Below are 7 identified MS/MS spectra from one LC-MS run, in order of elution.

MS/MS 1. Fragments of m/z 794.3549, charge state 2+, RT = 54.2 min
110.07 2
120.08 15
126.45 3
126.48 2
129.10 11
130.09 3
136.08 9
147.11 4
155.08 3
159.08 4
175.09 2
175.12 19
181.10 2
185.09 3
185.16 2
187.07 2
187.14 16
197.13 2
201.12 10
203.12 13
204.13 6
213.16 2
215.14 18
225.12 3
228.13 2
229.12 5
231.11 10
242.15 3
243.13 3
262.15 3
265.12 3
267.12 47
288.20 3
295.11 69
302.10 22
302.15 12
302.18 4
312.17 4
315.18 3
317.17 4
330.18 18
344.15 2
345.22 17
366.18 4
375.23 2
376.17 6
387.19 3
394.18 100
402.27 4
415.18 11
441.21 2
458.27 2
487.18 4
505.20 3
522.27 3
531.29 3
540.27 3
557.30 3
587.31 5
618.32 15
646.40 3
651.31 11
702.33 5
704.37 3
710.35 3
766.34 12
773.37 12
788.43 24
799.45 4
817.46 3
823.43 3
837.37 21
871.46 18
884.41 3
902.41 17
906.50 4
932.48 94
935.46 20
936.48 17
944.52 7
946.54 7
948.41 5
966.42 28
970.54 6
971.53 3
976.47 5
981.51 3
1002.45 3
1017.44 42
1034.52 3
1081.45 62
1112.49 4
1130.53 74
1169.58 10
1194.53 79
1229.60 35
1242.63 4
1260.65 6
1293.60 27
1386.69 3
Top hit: M(+15.99)FVLDEADEM(+15.99)LSR [near certain]
Elemental formula: C66H106N16O25S2
Calculated mass: 1586.6956 Da
Taxon: Sordaria macrospora
Order taken from the database: M1-F2
Fragment assignments: y1 +R 175.12, y2 +S 262.15, y3 +L 375.23, y4 +M(+15.99) 522.27, y5 +E 651.31, y6 +D 766.34, y7 +A 837.37, y8 +E 966.42, y9 +D 1081.45, y10 +L 1194.53, y11 +V 1293.60, b2 +M(+15.99)F 295.11, b3 +V 394.18, y4-CH4SO 458.27, y8-H2O 948.41, y10-CH4SO 1130.53, y11-CH4SO 1229.60, b2-CH4SO 231.11, b3-CH4SO 330.18, b3-H2O 376.17, b9-CH4SO 1002.45, a2 267.12, a3 366.18, int AD-CO 159.08, int VL-CO 185.16, int AD 187.07, int LS 201.12, int VL 213.16, int LD 229.12, int DEM(+15.99)L 505.20, imm(F) 120.08

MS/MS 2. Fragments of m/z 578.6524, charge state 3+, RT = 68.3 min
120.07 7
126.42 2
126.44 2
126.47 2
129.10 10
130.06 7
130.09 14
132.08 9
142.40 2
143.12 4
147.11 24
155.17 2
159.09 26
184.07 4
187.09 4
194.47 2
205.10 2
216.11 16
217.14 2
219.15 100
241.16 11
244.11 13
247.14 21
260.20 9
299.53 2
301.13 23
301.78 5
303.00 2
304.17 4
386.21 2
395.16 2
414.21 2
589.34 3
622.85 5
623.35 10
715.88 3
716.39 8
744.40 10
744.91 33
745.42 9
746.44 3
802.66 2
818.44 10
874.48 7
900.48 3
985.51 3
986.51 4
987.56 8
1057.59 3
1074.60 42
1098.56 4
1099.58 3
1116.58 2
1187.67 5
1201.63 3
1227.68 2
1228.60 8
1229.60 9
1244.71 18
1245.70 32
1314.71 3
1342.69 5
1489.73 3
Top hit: VFGWGLSLERPTMIK [near certain]
Elemental formula: C81H128N20O20S
Calculated mass: 1732.9334 Da
Taxon: Sordaria macrospora
Order taken from the database: V1-F2, E9-R10, P11-M13
Fragment assignments: y1 +K 147.11, y2 +I 260.20, y5 +PTM 589.34, y7 +ER 874.48, y8 +L 987.56, y9 +S 1074.60, y10 +L 1187.67, y11 +G 1244.71, y11²⁺ 622.85, y13²⁺ +GW 744.40, b2 +VF 247.14, b3 +G 304.17, y1-H2O 129.10, y1-NH3 130.09, y11-NH3 1227.68, a2 219.15, int FG 205.10, int GW-CO 216.11, int GW 244.11, int GWG 301.13, imm(W) 159.09

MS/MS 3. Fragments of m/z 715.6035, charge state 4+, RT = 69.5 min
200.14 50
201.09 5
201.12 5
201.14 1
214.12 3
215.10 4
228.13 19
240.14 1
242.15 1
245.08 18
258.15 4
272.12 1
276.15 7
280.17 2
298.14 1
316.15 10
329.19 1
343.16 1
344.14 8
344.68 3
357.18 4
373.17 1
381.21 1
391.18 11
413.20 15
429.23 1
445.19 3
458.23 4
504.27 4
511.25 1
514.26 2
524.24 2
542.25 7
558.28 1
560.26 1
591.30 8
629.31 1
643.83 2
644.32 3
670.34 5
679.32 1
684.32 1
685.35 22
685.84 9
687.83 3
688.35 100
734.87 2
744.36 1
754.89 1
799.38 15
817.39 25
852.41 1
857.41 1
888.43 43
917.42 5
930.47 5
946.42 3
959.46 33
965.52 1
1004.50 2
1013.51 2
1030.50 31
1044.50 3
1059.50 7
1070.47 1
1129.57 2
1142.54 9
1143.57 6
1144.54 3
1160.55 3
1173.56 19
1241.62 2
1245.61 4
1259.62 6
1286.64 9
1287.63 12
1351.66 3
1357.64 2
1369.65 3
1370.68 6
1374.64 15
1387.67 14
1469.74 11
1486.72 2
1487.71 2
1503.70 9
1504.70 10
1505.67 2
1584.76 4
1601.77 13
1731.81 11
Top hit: NIETARPFDELTVDEVAAAEPSIDEK [near certain]
Elemental formula: C123H195N31O47
Calculated mass: 2858.3822 Da
Taxon: Sordaria macrospora
Order taken from the database: N1-I2, A5-R6, P7-D9, V13-D14, E25-K26
Fragment assignments: y2 +EK 276.15, y3 +D 391.18, y4 +I 504.27, y5 +S 591.30, y6 +P 688.35, y6²⁺ 344.68, y7 +E 817.39, y8 +A 888.43, y9 +A 959.46, y10 +A 1030.50, y11 +V 1129.57, b2 +NI 228.13, b3 +E 357.18, b4 +T 458.23, b6 +AR 685.35, b9 +PFD 1044.50, b10 +E 1173.56, b11 +L 1286.64, b11²⁺ 643.83, b12 +T 1387.67, b14 +VD 1601.77, y2-H2O 258.15, y3-H2O 373.17, y6-H2O 670.34, y7-H2O 799.38, b5-H2O 511.25, b9-NH3²⁺ 514.26, b12-H2O 1369.65, b12-NH3²⁺ 685.84, b13-NH3 1469.74, b13-H2O²⁺ 734.87, b14-NH3 1584.76, b15-NH3²⁺ 857.41, b19-NH3²⁺ 1013.51, a2 200.14, int AE 201.09, int TV 201.12, int AAA 214.12, int VD 215.10, int VAA 242.15, int DE 245.08, int AAE 272.12, int AEP 298.14, int TVD 316.15, int TAR 329.19, int AAAE 343.16, int VDE 344.14, int PSID 413.20, int LTVD 429.23, int TVDE 445.19, int PSIDE 542.25, b11 iso1 1287.63

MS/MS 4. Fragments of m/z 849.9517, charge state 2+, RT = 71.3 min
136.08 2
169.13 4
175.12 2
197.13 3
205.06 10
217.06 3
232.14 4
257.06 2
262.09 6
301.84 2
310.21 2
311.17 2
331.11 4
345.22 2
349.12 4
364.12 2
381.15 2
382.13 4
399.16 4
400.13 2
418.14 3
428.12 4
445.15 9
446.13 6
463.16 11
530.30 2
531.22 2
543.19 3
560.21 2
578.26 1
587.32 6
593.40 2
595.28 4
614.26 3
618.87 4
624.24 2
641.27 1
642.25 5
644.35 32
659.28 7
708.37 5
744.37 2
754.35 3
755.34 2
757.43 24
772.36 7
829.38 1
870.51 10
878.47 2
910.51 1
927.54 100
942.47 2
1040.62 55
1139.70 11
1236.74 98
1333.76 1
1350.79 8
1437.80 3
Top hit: M(+15.99)GGSNPVIGLLGGGQLGR [near certain]
Elemental formula: C71H123N23O23S
Calculated mass: 1697.8883 Da
Taxon: Sordaria macrospora
Order taken from the database: M1-G2, G14-Q15
Fragment assignments: y1 +R 175.12, y2 +G 232.14, y3 +L 345.22, y5 +GQ 530.30, y6 +G 587.32, y7 +G 644.35, y8 +L 757.43, y9 +L 870.51, y10 +G 927.54, y11 +I 1040.62, y12 +V 1139.70, y13 +P 1236.74, y13²⁺ 618.87, y14 +N 1350.79, y15 +S 1437.80, b2 +M(+15.99)G 205.06, b3 +G 262.09, b4 +S 349.12, b5 +N 463.16, b6 +P 560.21, b7 +V 659.28, b8 +I 772.36, b9 +G 829.38, b10 +L 942.47, y10-NH3 910.51, y14-NH3 1333.76, b4-H2O 331.11, b5-CH4SO 399.16, b5-H2O 445.15, b5-NH3 446.13, b6-NH3 543.19, b7-CH4SO 595.28, b7-H2O 641.27, b7-NH3 642.25, b8-CH4SO 708.37, b8-H2O 754.35, b8-NH3 755.34, b10-CH4SO 878.47, a8 744.37, int PV-CO 169.13, int PV 197.13, int PVI 310.21, int NPV 311.17, int PVIGLL 593.40

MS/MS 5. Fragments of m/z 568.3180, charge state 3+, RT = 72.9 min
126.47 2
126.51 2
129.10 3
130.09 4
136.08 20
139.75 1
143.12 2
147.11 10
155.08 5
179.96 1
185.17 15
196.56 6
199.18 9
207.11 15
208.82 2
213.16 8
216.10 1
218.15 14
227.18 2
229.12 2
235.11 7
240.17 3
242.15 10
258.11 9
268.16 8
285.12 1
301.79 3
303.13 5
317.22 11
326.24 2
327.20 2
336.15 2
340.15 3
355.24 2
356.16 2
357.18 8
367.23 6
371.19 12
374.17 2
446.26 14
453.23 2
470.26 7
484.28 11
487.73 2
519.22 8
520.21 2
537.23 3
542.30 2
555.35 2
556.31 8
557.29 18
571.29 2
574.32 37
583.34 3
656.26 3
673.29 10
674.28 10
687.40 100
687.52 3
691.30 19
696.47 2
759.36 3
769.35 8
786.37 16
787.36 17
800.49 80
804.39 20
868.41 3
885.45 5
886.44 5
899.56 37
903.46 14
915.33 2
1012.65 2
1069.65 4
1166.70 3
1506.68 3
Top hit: YATNSPGIVLLQEVAK [near certain]
Elemental formula: C77H127N19O24
Calculated mass: 1701.9301 Da
Taxon: Sordaria macrospora
Order taken from the database: Y1-A2, N4-S5, P6-G7
Fragment assignments: y1 +K 147.11, y2 +A 218.15, y3 +V 317.22, y4 +E 446.26, y5 +Q 574.32, y6 +L 687.40, y7 +L 800.49, y8 +V 899.56, y9 +I 1012.65, y11 +PG 1166.70, b2 +YA 235.11, b3 +T 336.15, b5 +NS 537.23, b7 +PG 691.30, b8 +I 804.39, b9 +V 903.46, y1-H2O 129.10, y1-NH3 130.09, y5-H2O 556.31, y5-NH3 557.29, b5-H2O 519.22, b7-H2O 673.29, b7-NH3 674.28, b8-H2O 786.37, b8-NH3 787.36, b9-H2O 885.45, b9-NH3 886.44, a2 207.11, int PG 155.08, int IV-CO 185.17, int LL-CO 199.18, int IV 213.16, int TN 216.10, int LL 227.18, int EV 229.12, int LQ 242.15, int QE 258.11, int PGI 268.16, int TNS-H2O 285.12, int TNS 303.13, int IVL 326.24, int NSPG 356.16, int QEV 357.18, int PGIV 367.23, int LQE 371.19, int LQEV 470.26, int LLQE 484.28, imm(Y) 136.08

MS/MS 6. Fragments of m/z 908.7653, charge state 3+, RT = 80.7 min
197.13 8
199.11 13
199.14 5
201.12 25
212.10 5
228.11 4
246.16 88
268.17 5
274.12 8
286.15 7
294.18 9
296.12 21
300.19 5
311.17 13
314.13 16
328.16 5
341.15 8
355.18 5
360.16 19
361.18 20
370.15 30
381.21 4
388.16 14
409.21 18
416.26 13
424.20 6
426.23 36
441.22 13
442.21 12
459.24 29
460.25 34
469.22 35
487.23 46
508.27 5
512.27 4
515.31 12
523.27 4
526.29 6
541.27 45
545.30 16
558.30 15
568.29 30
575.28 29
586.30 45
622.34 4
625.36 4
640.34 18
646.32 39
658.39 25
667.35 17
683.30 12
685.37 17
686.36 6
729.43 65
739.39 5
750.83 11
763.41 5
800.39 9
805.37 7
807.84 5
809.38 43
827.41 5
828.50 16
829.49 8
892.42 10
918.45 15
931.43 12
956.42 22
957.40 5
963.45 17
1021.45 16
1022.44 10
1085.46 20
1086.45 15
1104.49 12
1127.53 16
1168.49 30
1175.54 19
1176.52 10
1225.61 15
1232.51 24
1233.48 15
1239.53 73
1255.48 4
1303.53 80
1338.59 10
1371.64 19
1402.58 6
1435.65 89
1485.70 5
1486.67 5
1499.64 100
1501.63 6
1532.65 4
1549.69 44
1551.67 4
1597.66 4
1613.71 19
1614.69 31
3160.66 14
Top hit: GGSWVVVDPTINPVAM(+15.99)EM(+15.99)YADVDAR [very likely]
Elemental formula: C118H182N30O40S2
Calculated mass: 2723.2571 Da
Taxon: Sordaria macrospora
Order taken from the database: G1-W4, P9-I11, A24-R25
Fragment assignments: y2 +AR 246.16, y3 +D 361.18, y4 +V 460.25, y5 +D 575.28, y6 +A 646.32, y7 +Y 809.38, y8 +M(+15.99) 956.42, y9 +E 1085.46, y10 +M(+15.99) 1232.51, y11 +A 1303.53, y12 +V 1402.58, y13 +P 1499.64, y14 +N 1613.71, b4 388.16, b5 +V 487.23, b6 +V 586.30, b7 +V 685.37, b8 +D 800.39, b12 1225.61, y8-CH4SO 892.42, y10-CH4SO 1168.49, y11-CH4SO 1239.53, y13-CH4SO 1435.65, y14-CH4SO 1549.69, b4-H2O 370.15, b5-H2O 469.22, b6-H2O 568.29, b7-H2O 667.35, a4 360.16, a5 459.24, a6 558.30, int PV 197.13, int PT 199.11, int VV 199.14, int NP 212.10, int PVA 268.17, int SW 274.12, int WV 286.15, int DPT-H2O 296.12, int NPV 311.17, int DPT 314.13, int PTIN 426.23

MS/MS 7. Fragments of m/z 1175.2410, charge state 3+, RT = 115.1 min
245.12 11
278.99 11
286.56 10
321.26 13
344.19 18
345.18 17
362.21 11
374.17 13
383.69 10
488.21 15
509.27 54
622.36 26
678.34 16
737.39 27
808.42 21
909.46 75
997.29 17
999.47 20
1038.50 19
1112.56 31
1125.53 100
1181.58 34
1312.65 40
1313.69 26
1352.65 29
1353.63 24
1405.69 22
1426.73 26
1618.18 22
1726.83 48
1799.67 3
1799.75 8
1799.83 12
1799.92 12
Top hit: KAYSLDSSFLSLIEEDPFENLSETADLFQSK [very likely]
Elemental formula: C158H239N35O56
Calculated mass: 3522.6930 Da
Taxon: Sordaria macrospora
Order taken from the database: K1-D6, S7-F9, S11-L12, I13-E19, N20-L21, Q29-K31
Fragment assignments: y3 +QSK 362.21, y4 +F 509.27, y5 +L 622.36, y6 +D 737.39, y7 +A 808.42, y8 +T 909.46, y9 +E 1038.50, y10 +S 1125.53, y12 +NL 1352.65, b6 678.34, b9 +SSF 999.47, b10 +L 1112.56, b12 +SL 1312.65, y3-H2O 344.19, y3-NH3 345.18, b11-H2O 1181.58, int PFE 374.17, int PFEN 488.21

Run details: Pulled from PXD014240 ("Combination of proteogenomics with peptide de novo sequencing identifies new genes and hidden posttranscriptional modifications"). This sample is of Sordaria macrospora origin. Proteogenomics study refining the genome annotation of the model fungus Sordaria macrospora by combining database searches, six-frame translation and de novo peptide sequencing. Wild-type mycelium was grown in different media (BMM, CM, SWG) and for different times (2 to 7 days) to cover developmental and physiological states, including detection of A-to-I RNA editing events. Conditions of this sample: strain: R19027 (wild type); genotype: wild type; genome: PRJNA391581; material: mycelium; time: 7 days; medium: BMM liquid medium; method: trypsin digestion, pH 8. The peptides result from digestion with trypsin.